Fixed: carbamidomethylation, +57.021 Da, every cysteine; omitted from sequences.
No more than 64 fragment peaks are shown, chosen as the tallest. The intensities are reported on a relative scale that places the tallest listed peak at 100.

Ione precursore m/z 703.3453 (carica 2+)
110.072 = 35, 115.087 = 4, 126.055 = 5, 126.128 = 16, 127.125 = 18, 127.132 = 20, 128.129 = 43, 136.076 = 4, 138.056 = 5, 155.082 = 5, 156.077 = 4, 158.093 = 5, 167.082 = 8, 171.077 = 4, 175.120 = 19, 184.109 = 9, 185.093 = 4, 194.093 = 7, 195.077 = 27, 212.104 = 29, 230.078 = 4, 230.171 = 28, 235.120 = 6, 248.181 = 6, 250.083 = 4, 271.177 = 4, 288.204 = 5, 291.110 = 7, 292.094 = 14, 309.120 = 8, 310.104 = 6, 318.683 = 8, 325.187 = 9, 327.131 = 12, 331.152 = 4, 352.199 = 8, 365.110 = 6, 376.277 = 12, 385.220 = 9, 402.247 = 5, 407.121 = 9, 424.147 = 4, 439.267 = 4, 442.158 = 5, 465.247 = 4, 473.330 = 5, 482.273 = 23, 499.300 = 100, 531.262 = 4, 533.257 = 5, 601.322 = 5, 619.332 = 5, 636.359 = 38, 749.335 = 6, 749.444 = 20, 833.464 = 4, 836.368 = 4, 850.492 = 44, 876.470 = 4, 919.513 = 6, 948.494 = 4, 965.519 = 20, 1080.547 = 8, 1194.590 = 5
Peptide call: NPN(+0.98)NN(+0.98)TIHPNLR (0.60) / NPNN(+0.98)N(+0.98)TIHPNLR (0.40)
The fragments leave the site open.
Protein match: Aminopeptidase N (Anpep, P97449)
Residues: 781-792
Taxon: Mus musculus
Precursor neutral mass: 1404.676 Da
Matched peaks, taking the likeliest candidate:
y1: 175.120
y2: 288.204
y3: 402.247
y4: 499.300
y5: 636.359
y6: 749.444
y7: 850.492
y8: 965.519
y10: 1194.590
b2: 212.104
b3: 327.131
y1-NH3: 158.093
y2-NH3: 271.177
y3-NH3: 385.220
y4-NH3: 482.273
y5-NH3: 619.332
y7-NH3: 833.464
y8-NH3: 948.494
b2-H2O: 194.093
b2-NH3: 195.077
b3-H2O: 309.120
b3-NH3: 310.104
b4-NH3: 424.147
a2: 184.109
internal-N(+0.98)N: 230.078
internal-HP: 235.120
internal-PNL: 325.187
internal-TIH: 352.199
internal-PN(+0.98)NN(+0.98): 442.158
imm. H: 110.072

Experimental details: The sample was prepared from Mus musculus. Conditions of this sample: strain: C57BL/6J; material: pancreatic islets.